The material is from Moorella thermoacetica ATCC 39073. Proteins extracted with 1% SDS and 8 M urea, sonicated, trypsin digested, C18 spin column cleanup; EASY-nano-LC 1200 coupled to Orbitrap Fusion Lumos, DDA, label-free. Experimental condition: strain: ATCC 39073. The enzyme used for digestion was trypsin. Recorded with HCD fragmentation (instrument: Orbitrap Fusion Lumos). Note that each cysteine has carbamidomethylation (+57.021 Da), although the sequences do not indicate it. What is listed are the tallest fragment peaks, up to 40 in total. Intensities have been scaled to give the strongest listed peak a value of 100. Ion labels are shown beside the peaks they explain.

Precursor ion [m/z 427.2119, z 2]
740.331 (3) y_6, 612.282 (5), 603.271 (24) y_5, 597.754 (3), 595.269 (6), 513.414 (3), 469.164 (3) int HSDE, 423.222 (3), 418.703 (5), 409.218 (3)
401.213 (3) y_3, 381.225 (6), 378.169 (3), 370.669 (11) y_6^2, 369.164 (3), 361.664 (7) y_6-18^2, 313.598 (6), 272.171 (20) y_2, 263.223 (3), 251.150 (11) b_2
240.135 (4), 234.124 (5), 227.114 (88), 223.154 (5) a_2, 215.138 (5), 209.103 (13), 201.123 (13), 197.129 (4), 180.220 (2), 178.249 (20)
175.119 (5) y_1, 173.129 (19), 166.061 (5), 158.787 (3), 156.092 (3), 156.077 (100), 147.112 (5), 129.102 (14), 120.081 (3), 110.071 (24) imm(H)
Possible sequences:
  LHSDEPR - 99%
Modifications: none
Chemical formula: C35H56N12O13
Calculated mass: 852.4090 Da
Residues the ladder does not order: S3-D4